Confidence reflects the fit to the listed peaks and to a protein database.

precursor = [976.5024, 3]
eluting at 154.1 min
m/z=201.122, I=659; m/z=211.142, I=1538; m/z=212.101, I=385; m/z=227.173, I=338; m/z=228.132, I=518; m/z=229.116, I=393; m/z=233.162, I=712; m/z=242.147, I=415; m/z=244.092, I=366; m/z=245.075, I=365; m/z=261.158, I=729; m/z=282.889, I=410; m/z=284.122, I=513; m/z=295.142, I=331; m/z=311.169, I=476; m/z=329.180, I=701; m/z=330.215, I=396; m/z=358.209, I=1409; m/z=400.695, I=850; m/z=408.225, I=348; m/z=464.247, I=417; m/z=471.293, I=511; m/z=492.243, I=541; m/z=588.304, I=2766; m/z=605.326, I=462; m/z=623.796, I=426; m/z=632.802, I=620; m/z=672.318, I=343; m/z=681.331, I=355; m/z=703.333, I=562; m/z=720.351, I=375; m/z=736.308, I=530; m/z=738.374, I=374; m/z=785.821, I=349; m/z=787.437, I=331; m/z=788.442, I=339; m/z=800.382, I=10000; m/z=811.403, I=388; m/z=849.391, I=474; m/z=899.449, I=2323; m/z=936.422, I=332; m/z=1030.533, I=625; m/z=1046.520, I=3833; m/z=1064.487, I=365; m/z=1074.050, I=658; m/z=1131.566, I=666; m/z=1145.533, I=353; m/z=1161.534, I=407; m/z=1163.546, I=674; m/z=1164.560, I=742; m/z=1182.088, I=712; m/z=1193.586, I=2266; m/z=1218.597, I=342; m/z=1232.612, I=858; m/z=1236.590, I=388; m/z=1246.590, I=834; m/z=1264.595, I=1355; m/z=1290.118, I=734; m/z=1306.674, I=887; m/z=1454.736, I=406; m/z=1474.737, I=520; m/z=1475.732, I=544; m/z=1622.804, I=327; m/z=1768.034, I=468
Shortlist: {"LSQYLDESQVTPLFLFFVPDALNDR": "99%"}
Modifications: none | Elemental formula: C136H203N31O41 | Monoisotopic mass: 2926.4753 Da | Precursor mass error: +3.4 ppm | Explained intensity: 76% | Bond coverage: 18 of 24 | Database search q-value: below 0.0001 | Precursor neutral mass: 2926.485 Da | Residues the ladder does not order: L1-S2, P12-L13, A21-R25
Matched peaks: [(201.122, "b2"), (211.142, "PL internal"), (228.132, "QV internal"), (229.116, "LD internal"), (233.162, "LF-CO internal"), (245.075, "DE internal"), (261.158, "LF internal"), (284.122, "PDA internal"), (295.142, "FF internal"), (311.169, "b3-H2O"), (329.180, "b3"), (358.209, "PLF internal"), (400.695, "y7^2"), (408.225, "FLF internal"), (464.247, "a4"), (471.293, "PLFL internal"), (492.243, "b4"), (588.304, "y5"), (605.326, "b5"), (703.333, "y6"), (720.351, "b6"), (800.382, "y7"), (849.391, "b7"), (899.449, "y8"), (936.422, "b8"), (1046.520, "y9"), (1064.487, "b9"), (1145.533, "b10-H2O"), (1163.546, "b10"), (1164.560, "b10 isotope"), (1193.586, "y10"), (1246.590, "b11-H2O"), (1264.595, "b11"), (1306.674, "y11"), (1474.737, "b13"), (1475.732, "b13 isotope")]

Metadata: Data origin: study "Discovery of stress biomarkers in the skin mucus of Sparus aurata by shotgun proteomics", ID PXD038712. The sample under study is from Sparus aurata. The digestion used trypsin. Instrument for these spectra: Q Exactive.